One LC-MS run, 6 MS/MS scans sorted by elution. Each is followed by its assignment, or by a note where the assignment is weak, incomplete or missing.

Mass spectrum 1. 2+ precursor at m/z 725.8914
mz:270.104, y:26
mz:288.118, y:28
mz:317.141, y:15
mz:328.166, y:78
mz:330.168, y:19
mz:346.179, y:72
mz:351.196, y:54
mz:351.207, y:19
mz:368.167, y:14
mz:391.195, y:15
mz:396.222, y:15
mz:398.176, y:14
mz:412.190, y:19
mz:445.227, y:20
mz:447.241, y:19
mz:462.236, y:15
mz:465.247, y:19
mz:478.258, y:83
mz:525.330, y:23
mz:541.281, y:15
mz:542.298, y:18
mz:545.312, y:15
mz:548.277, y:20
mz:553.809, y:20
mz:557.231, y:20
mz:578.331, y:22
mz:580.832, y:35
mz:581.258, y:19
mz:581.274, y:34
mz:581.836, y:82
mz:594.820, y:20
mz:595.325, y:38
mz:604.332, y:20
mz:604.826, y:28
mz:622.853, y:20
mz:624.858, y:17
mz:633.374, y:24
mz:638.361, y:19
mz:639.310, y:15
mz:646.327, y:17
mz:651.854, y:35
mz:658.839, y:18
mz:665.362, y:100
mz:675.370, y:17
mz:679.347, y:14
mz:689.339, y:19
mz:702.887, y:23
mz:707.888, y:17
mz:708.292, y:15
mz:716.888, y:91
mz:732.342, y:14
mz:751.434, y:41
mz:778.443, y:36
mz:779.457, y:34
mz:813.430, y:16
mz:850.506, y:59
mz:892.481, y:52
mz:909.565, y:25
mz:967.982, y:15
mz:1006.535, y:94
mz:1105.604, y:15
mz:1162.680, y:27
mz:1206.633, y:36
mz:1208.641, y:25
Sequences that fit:
#1 MLTVNNLSVQFGK	99%
Mods: none
Error: +2.2 ppm
Intensity explained: 38%
Fragment assignments:
mz:270.104, y:26, assignment:none
mz:288.118, y:28, assignment:none
mz:317.141, y:15, assignment:none
mz:328.166, y:78, assignment:b3-H2O
mz:330.168, y:19, assignment:none
mz:346.179, y:72, assignment:b3
mz:351.196, y:54, assignment:none
mz:351.207, y:19, assignment:y3
mz:368.167, y:14, assignment:none
mz:391.195, y:15, assignment:none
mz:396.222, y:15, assignment:none
mz:398.176, y:14, assignment:none
mz:412.190, y:19, assignment:none
mz:445.227, y:20, assignment:none
mz:447.241, y:19, assignment:none
mz:462.236, y:15, assignment:y4-NH3
mz:465.247, y:19, assignment:none
mz:478.258, y:83, assignment:none
mz:525.330, y:23, assignment:none
mz:541.281, y:15, assignment:b5-H2O
mz:542.298, y:18, assignment:none
mz:545.312, y:15, assignment:none
mz:548.277, y:20, assignment:none
mz:553.809, y:20, assignment:none
mz:557.231, y:20, assignment:none
mz:578.331, y:22, assignment:y5
mz:580.832, y:35, assignment:none
mz:581.258, y:19, assignment:none
mz:581.274, y:34, assignment:none
mz:581.836, y:82, assignment:none
mz:594.820, y:20, assignment:y11-H2O^2
mz:595.325, y:38, assignment:y11-NH3^2
mz:604.332, y:20, assignment:none
mz:604.826, y:28, assignment:none
mz:622.853, y:20, assignment:none
mz:624.858, y:17, assignment:none
mz:633.374, y:24, assignment:none
mz:638.361, y:19, assignment:none
mz:639.310, y:15, assignment:none
mz:646.327, y:17, assignment:none
mz:651.854, y:35, assignment:y12-NH3^2
mz:658.839, y:18, assignment:none
mz:665.362, y:100, assignment:y6
mz:675.370, y:17, assignment:none
mz:679.347, y:14, assignment:none
mz:689.339, y:19, assignment:none
mz:702.887, y:23, assignment:none
mz:707.888, y:17, assignment:none
mz:708.292, y:15, assignment:none
mz:716.888, y:91, assignment:parent-H2O^2
mz:732.342, y:14, assignment:none
mz:751.434, y:41, assignment:none
mz:778.443, y:36, assignment:y7
mz:779.457, y:34, assignment:none
mz:813.430, y:16, assignment:none
mz:850.506, y:59, assignment:none
mz:892.481, y:52, assignment:y8
mz:909.565, y:25, assignment:none
mz:967.982, y:15, assignment:none
mz:1006.535, y:94, assignment:y9
mz:1105.604, y:15, assignment:y10
mz:1162.680, y:27, assignment:none
mz:1206.633, y:36, assignment:y11
mz:1208.641, y:25, assignment:none

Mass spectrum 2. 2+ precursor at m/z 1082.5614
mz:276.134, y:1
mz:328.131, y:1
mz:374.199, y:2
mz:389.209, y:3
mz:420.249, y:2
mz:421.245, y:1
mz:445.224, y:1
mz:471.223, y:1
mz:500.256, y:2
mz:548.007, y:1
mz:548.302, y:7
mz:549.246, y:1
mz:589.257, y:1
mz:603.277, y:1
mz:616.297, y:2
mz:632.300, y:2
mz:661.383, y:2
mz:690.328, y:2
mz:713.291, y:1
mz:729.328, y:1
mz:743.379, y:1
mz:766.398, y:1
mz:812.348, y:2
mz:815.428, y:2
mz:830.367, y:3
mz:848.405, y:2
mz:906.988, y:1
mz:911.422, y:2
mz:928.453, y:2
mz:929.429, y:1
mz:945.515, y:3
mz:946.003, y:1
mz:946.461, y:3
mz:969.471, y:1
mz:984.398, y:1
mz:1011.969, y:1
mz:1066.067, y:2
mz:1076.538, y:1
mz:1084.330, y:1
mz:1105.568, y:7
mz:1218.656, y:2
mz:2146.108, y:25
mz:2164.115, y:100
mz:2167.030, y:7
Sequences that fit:
#1 QFIENGGTVLDESLIQTATK	90%
Mods: none
Error: +1.1 ppm
Intensity explained: 64%
Fragment assignments:
mz:276.134, y:1, assignment:b2
mz:328.131, y:1, assignment:none
mz:374.199, y:2, assignment:none
mz:389.209, y:3, assignment:none
mz:420.249, y:2, assignment:y4
mz:421.245, y:1, assignment:none
mz:445.224, y:1, assignment:none
mz:471.223, y:1, assignment:none
mz:500.256, y:2, assignment:none
mz:548.007, y:1, assignment:none
mz:548.302, y:7, assignment:y5
mz:549.246, y:1, assignment:none
mz:589.257, y:1, assignment:none
mz:603.277, y:1, assignment:none
mz:616.297, y:2, assignment:none
mz:632.300, y:2, assignment:b5
mz:661.383, y:2, assignment:y6
mz:690.328, y:2, assignment:none
mz:713.291, y:1, assignment:none
mz:729.328, y:1, assignment:none
mz:743.379, y:1, assignment:none
mz:766.398, y:1, assignment:none
mz:812.348, y:2, assignment:none
mz:815.428, y:2, assignment:y16-NH3^2
mz:830.367, y:3, assignment:b8-NH3
mz:848.405, y:2, assignment:none
mz:906.988, y:1, assignment:none
mz:911.422, y:2, assignment:none
mz:928.453, y:2, assignment:b9-H2O
mz:929.429, y:1, assignment:b9-NH3
mz:945.515, y:3, assignment:none
mz:946.003, y:1, assignment:none
mz:946.461, y:3, assignment:b9
mz:969.471, y:1, assignment:none
mz:984.398, y:1, assignment:none
mz:1011.969, y:1, assignment:none
mz:1066.067, y:2, assignment:none
mz:1076.538, y:1, assignment:none
mz:1084.330, y:1, assignment:none
mz:1105.568, y:7, assignment:y10
mz:1218.656, y:2, assignment:y11
mz:2146.108, y:25, assignment:none
mz:2164.115, y:100, assignment:parent
mz:2167.030, y:7, assignment:none

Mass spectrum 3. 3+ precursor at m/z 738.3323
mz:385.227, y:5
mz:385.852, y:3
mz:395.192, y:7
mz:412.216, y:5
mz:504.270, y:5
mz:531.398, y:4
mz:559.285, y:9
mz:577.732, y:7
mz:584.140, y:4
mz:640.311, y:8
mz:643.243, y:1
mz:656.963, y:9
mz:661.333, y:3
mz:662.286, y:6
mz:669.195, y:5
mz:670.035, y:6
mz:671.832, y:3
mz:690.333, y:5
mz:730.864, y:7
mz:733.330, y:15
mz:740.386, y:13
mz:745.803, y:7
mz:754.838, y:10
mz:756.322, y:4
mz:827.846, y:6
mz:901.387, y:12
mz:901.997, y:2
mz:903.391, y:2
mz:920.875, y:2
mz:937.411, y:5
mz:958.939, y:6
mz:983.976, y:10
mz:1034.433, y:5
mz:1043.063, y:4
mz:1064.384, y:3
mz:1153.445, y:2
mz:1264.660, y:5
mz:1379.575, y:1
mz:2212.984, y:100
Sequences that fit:
#1 SPNIFFPSVADHDDDFFDK	60%
Fragment assignments:
mz:385.227, y:5, assignment:none
mz:385.852, y:3, assignment:none
mz:395.192, y:7, assignment:b4-NH3
mz:412.216, y:5, assignment:b4
mz:504.270, y:5, assignment:none
mz:531.398, y:4, assignment:none
mz:559.285, y:9, assignment:b5
mz:577.732, y:7, assignment:none
mz:584.140, y:4, assignment:none
mz:640.311, y:8, assignment:none
mz:643.243, y:1, assignment:none
mz:656.963, y:9, assignment:none
mz:661.333, y:3, assignment:none
mz:662.286, y:6, assignment:y11^2
mz:669.195, y:5, assignment:none
mz:670.035, y:6, assignment:none
mz:671.832, y:3, assignment:none
mz:690.333, y:5, assignment:none
mz:730.864, y:7, assignment:none
mz:733.330, y:15, assignment:none
mz:740.386, y:13, assignment:none
mz:745.803, y:7, assignment:y13-NH3^2
mz:754.838, y:10, assignment:none
mz:756.322, y:4, assignment:none
mz:827.846, y:6, assignment:y14^2
mz:901.387, y:12, assignment:y15^2
mz:901.997, y:2, assignment:none
mz:903.391, y:2, assignment:none
mz:920.875, y:2, assignment:none
mz:937.411, y:5, assignment:none
mz:958.939, y:6, assignment:none
mz:983.976, y:10, assignment:none
mz:1034.433, y:5, assignment:none
mz:1043.063, y:4, assignment:none
mz:1064.384, y:3, assignment:none
mz:1153.445, y:2, assignment:y9
mz:1264.660, y:5, assignment:none
mz:1379.575, y:1, assignment:none
mz:2212.984, y:100, assignment:parent

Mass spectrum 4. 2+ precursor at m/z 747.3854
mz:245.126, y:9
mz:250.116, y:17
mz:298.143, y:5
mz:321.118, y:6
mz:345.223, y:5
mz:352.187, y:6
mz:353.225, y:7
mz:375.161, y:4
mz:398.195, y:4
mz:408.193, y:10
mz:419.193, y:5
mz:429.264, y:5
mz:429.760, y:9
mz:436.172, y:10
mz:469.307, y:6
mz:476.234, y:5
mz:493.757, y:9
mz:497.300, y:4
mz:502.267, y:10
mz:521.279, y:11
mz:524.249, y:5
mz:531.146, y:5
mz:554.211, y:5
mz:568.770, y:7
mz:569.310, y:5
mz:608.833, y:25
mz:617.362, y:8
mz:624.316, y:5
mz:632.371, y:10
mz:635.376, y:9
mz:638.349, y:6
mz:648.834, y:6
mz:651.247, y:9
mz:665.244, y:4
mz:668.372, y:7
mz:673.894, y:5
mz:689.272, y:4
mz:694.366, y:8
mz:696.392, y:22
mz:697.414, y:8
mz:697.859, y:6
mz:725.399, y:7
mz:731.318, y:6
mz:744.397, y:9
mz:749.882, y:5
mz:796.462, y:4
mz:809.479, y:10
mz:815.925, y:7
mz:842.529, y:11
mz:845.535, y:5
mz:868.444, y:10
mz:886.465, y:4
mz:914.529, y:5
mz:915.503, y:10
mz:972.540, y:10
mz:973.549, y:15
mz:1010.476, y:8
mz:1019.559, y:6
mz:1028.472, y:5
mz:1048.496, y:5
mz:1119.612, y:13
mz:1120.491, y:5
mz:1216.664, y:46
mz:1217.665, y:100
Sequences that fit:
#1 NYPFYIITFSTK	90%
Mods: none
Error: -2.7 ppm
Intensity explained: 27%
Species: Flavobacterium johnsoniae
Fragment assignments:
mz:245.126, y:9, assignment:none
mz:250.116, y:17, assignment:a2
mz:298.143, y:5, assignment:none
mz:321.118, y:6, assignment:none
mz:345.223, y:5, assignment:none
mz:352.187, y:6, assignment:none
mz:353.225, y:7, assignment:none
mz:375.161, y:4, assignment:b3
mz:398.195, y:4, assignment:none
mz:408.193, y:10, assignment:int YPF
mz:419.193, y:5, assignment:none
mz:429.264, y:5, assignment:none
mz:429.760, y:9, assignment:none
mz:436.172, y:10, assignment:none
mz:469.307, y:6, assignment:none
mz:476.234, y:5, assignment:none
mz:493.757, y:9, assignment:none
mz:497.300, y:4, assignment:none
mz:502.267, y:10, assignment:none
mz:521.279, y:11, assignment:int PFYI
mz:524.249, y:5, assignment:none
mz:531.146, y:5, assignment:none
mz:554.211, y:5, assignment:none
mz:568.770, y:7, assignment:none
mz:569.310, y:5, assignment:none
mz:608.833, y:25, assignment:y10^2
mz:617.362, y:8, assignment:none
mz:624.316, y:5, assignment:none
mz:632.371, y:10, assignment:none
mz:635.376, y:9, assignment:none
mz:638.349, y:6, assignment:none
mz:648.834, y:6, assignment:none
mz:651.247, y:9, assignment:none
mz:665.244, y:4, assignment:none
mz:668.372, y:7, assignment:none
mz:673.894, y:5, assignment:none
mz:689.272, y:4, assignment:none
mz:694.366, y:8, assignment:none
mz:696.392, y:22, assignment:y6
mz:697.414, y:8, assignment:none
mz:697.859, y:6, assignment:none
mz:725.399, y:7, assignment:none
mz:731.318, y:6, assignment:none
mz:744.397, y:9, assignment:none
mz:749.882, y:5, assignment:none
mz:796.462, y:4, assignment:none
mz:809.479, y:10, assignment:y7
mz:815.925, y:7, assignment:none
mz:842.529, y:11, assignment:none
mz:845.535, y:5, assignment:none
mz:868.444, y:10, assignment:none
mz:886.465, y:4, assignment:none
mz:914.529, y:5, assignment:none
mz:915.503, y:10, assignment:none
mz:972.540, y:10, assignment:y8
mz:973.549, y:15, assignment:none
mz:1010.476, y:8, assignment:none
mz:1019.559, y:6, assignment:none
mz:1028.472, y:5, assignment:none
mz:1048.496, y:5, assignment:none
mz:1119.612, y:13, assignment:y9
mz:1120.491, y:5, assignment:none
mz:1216.664, y:46, assignment:y10
mz:1217.665, y:100, assignment:none

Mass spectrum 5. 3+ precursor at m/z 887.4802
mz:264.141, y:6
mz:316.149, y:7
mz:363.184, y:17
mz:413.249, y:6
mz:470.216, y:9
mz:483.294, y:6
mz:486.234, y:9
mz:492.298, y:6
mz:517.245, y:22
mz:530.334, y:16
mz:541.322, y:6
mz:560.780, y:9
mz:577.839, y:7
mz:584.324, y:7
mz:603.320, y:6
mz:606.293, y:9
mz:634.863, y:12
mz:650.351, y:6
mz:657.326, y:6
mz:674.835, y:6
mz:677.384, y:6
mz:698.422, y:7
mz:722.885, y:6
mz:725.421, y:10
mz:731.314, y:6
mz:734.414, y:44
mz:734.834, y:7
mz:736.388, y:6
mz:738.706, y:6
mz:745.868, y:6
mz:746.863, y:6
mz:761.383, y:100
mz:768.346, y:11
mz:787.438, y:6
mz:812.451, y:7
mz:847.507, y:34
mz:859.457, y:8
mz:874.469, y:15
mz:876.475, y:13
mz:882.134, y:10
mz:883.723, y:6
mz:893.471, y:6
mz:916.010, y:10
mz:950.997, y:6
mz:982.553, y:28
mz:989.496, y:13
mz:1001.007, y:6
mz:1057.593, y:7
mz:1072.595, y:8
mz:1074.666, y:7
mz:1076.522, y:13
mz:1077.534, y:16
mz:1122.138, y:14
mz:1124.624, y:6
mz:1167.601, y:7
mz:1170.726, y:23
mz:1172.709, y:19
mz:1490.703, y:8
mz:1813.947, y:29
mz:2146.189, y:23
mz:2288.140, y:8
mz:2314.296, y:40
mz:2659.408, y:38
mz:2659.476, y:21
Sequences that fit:
#1 SAGMAVANKPGGTSFNPLLIFGGVGLGK	90%
Mods: none
Error: +1.2 ppm
Intensity explained: 32%
Species: Flavobacterium johnsoniae
Fragment assignments:
mz:264.141, y:6, assignment:none
mz:316.149, y:7, assignment:none
mz:363.184, y:17, assignment:none
mz:413.249, y:6, assignment:int VANK
mz:470.216, y:9, assignment:none
mz:483.294, y:6, assignment:none
mz:486.234, y:9, assignment:none
mz:492.298, y:6, assignment:none
mz:517.245, y:22, assignment:b6
mz:530.334, y:16, assignment:y6
mz:541.322, y:6, assignment:none
mz:560.780, y:9, assignment:none
mz:577.839, y:7, assignment:none
mz:584.324, y:7, assignment:none
mz:603.320, y:6, assignment:none
mz:606.293, y:9, assignment:b14-H2O^2
mz:634.863, y:12, assignment:none
mz:650.351, y:6, assignment:none
mz:657.326, y:6, assignment:none
mz:674.835, y:6, assignment:none
mz:677.384, y:6, assignment:none
mz:698.422, y:7, assignment:none
mz:722.885, y:6, assignment:none
mz:725.421, y:10, assignment:none
mz:731.314, y:6, assignment:none
mz:734.414, y:44, assignment:y8
mz:734.834, y:7, assignment:none
mz:736.388, y:6, assignment:none
mz:738.706, y:6, assignment:none
mz:745.868, y:6, assignment:b16^2
mz:746.863, y:6, assignment:none
mz:761.383, y:100, assignment:none
mz:768.346, y:11, assignment:none
mz:787.438, y:6, assignment:none
mz:812.451, y:7, assignment:none
mz:847.507, y:34, assignment:y9
mz:859.457, y:8, assignment:none
mz:874.469, y:15, assignment:none
mz:876.475, y:13, assignment:none
mz:882.134, y:10, assignment:none
mz:883.723, y:6, assignment:none
mz:893.471, y:6, assignment:none
mz:916.010, y:10, assignment:y19^2
mz:950.997, y:6, assignment:none
mz:982.553, y:28, assignment:none
mz:989.496, y:13, assignment:none
mz:1001.007, y:6, assignment:none
mz:1057.593, y:7, assignment:none
mz:1072.595, y:8, assignment:y22^2
mz:1074.666, y:7, assignment:none
mz:1076.522, y:13, assignment:none
mz:1077.534, y:16, assignment:none
mz:1122.138, y:14, assignment:y23^2
mz:1124.624, y:6, assignment:none
mz:1167.601, y:7, assignment:none
mz:1170.726, y:23, assignment:y12
mz:1172.709, y:19, assignment:none
mz:1490.703, y:8, assignment:b16
mz:1813.947, y:29, assignment:b19
mz:2146.189, y:23, assignment:none
mz:2288.140, y:8, assignment:none
mz:2314.296, y:40, assignment:y24
mz:2659.408, y:38, assignment:none
mz:2659.476, y:21, assignment:none
Probably co-isolated: IALGQIESGIAGGVDSISDIPMAVSEK/3 at m/z 886.46, with 483.294 = b5 | 725.421 = b7 | 761.383 = y7 | 812.451 = b8 | 874.469 = y8 | 982.553 = b10 | 989.496 = y9

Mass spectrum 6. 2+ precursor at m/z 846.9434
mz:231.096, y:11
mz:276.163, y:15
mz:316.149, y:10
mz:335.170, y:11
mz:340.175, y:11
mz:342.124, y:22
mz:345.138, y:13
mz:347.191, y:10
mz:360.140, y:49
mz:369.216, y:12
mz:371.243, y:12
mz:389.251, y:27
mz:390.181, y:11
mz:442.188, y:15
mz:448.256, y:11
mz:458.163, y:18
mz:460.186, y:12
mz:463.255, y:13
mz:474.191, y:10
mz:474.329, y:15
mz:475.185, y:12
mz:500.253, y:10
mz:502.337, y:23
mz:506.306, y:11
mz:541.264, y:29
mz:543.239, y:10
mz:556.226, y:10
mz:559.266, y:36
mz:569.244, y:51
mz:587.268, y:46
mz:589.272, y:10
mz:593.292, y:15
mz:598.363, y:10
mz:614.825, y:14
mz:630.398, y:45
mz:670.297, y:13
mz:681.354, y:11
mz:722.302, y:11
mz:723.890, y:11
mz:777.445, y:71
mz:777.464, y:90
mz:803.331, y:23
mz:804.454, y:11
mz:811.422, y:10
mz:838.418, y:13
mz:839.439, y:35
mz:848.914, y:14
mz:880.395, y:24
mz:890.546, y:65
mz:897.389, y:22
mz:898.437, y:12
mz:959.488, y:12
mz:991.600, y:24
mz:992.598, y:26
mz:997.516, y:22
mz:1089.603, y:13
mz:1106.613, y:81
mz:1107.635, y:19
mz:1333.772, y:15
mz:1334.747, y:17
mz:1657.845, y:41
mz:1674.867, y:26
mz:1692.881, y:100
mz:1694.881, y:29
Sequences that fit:
#1 ETENIDTLFQLLTR	99%
Mods: none
Error: -0.5 ppm
Intensity explained: 47%
Species: Flavobacterium johnsoniae
Fragment assignments:
mz:231.096, y:11, assignment:b2
mz:276.163, y:15, assignment:y2
mz:316.149, y:10, assignment:none
mz:335.170, y:11, assignment:none
mz:340.175, y:11, assignment:none
mz:342.124, y:22, assignment:b3-H2O
mz:345.138, y:13, assignment:none
mz:347.191, y:10, assignment:none
mz:360.140, y:49, assignment:b3
mz:369.216, y:12, assignment:none
mz:371.243, y:12, assignment:y3-H2O
mz:389.251, y:27, assignment:y3
mz:390.181, y:11, assignment:none
mz:442.188, y:15, assignment:none
mz:448.256, y:11, assignment:none
mz:458.163, y:18, assignment:none
mz:460.186, y:12, assignment:none
mz:463.255, y:13, assignment:none
mz:474.191, y:10, assignment:b4
mz:474.329, y:15, assignment:none
mz:475.185, y:12, assignment:none
mz:500.253, y:10, assignment:none
mz:502.337, y:23, assignment:y4
mz:506.306, y:11, assignment:none
mz:541.264, y:29, assignment:none
mz:543.239, y:10, assignment:none
mz:556.226, y:10, assignment:none
mz:559.266, y:36, assignment:none
mz:569.244, y:51, assignment:none
mz:587.268, y:46, assignment:b5
mz:589.272, y:10, assignment:none
mz:593.292, y:15, assignment:none
mz:598.363, y:10, assignment:none
mz:614.825, y:14, assignment:none
mz:630.398, y:45, assignment:y5
mz:670.297, y:13, assignment:none
mz:681.354, y:11, assignment:none
mz:722.302, y:11, assignment:none
mz:723.890, y:11, assignment:none
mz:777.445, y:71, assignment:none
mz:777.464, y:90, assignment:y6
mz:803.331, y:23, assignment:b7
mz:804.454, y:11, assignment:none
mz:811.422, y:10, assignment:none
mz:838.418, y:13, assignment:parent-NH3^2
mz:839.439, y:35, assignment:none
mz:848.914, y:14, assignment:none
mz:880.395, y:24, assignment:none
mz:890.546, y:65, assignment:y7
mz:897.389, y:22, assignment:none
mz:898.437, y:12, assignment:none
mz:959.488, y:12, assignment:none
mz:991.600, y:24, assignment:y8
mz:992.598, y:26, assignment:y8 isotope
mz:997.516, y:22, assignment:none
mz:1089.603, y:13, assignment:y9-NH3
mz:1106.613, y:81, assignment:y9
mz:1107.635, y:19, assignment:none
mz:1333.772, y:15, assignment:y11
mz:1334.747, y:17, assignment:none
mz:1657.845, y:41, assignment:none
mz:1674.867, y:26, assignment:none
mz:1692.881, y:100, assignment:parent
mz:1694.881, y:29, assignment:none

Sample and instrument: Sample from Flavobacterium johnsoniae. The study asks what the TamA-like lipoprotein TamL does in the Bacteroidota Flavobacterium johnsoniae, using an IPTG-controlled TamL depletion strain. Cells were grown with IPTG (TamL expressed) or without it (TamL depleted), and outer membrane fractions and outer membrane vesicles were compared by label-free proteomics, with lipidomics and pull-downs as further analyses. Recorded for this sample: medium: CYE medium. Digestion was done with trypsin. Mass spectrometer used: timsTOF Pro.